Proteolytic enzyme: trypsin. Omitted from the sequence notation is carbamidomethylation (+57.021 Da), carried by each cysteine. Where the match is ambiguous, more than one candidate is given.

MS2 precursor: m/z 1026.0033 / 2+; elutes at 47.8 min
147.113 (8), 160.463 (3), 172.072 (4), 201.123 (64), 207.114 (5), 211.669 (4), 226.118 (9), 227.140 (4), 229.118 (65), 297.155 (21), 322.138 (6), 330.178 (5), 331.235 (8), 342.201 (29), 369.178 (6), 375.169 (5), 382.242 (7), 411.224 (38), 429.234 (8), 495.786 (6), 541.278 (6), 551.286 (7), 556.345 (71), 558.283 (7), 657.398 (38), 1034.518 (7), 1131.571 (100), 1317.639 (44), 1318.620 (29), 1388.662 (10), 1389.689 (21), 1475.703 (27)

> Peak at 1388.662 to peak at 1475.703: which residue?
The observed gap, 87.041, agrees with the residue mass of serine (S), 87.032.

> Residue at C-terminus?
K = lysine.

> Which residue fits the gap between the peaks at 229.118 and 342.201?
Subtraction gives 113.083, which matches the residue mass of leucine or isoleucine (L/I) (113.084).

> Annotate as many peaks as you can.
1131.571 y10+, 556.345 y5+, 229.118 b2+, 201.123 a2+, 1317.639 y12+, 411.224 b4-H2O+, 657.398 y6+, 342.201 b3+, 1475.703 y14+, 297.155 int. PQA, 1388.662 y13+, 226.118 int. PQ, 331.235 y3+, 147.113 y1+, 429.234 b4+, 1034.518 y9+, 322.138 int. SFS

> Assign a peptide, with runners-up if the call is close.
DILSFSAGEPDFDTPQAIK - 0.99

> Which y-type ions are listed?
y1, y3, y5, y6, y9, y10, y12, y13 and y14.